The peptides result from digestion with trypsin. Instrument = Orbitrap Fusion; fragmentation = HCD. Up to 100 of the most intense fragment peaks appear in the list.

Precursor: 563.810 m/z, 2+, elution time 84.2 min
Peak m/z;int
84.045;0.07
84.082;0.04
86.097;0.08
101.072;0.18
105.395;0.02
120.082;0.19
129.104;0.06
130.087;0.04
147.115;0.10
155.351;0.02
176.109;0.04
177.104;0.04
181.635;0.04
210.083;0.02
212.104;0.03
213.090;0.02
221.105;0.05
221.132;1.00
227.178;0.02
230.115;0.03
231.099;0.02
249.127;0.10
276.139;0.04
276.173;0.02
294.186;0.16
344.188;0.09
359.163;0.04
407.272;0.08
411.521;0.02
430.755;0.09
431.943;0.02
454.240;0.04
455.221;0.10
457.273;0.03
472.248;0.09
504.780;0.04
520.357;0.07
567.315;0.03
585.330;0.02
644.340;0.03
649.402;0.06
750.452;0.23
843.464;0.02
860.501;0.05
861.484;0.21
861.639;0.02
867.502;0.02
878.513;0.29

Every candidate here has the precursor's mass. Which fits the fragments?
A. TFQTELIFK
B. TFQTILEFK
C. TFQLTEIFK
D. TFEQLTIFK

A, sequence TFQTELIFK. Per candidate, the matched b and y ions number 8 for A, 6 for B, 6 for C and 5 for D.

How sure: 99%
Labelled peaks: 84.045 (imm(E-H2O)) | 84.082 (imm(K-NH3)) | 86.097 (imm(L/I)) | 101.072 (imm(Q)) | 120.082 (imm(F)) | 129.104 (y1-H2O) | 130.087 (y1-NH3) | 147.115 (y1) | 212.104 (int QT-H2O) | 213.090 (int TE-H2O) | 221.132 (a2) | 227.178 (int LI) | 230.115 (int QT) | 231.099 (int TE) | 249.127 (b2) | 276.139 (int FQ) | 276.173 (y2-H2O) | 294.186 (y2) | 344.188 (int TEL) | 359.163 (int QTE) | 407.272 (y3) | 430.755 (y7-H2O++) | 457.273 (int TELI) | 472.248 (int QTEL) | 504.780 (y8-NH3++) | 520.357 (y4) | 649.402 (y5) | 750.452 (y6) | 860.501 (y7-H2O) | 861.484 (y7-NH3) | 878.513 (y7)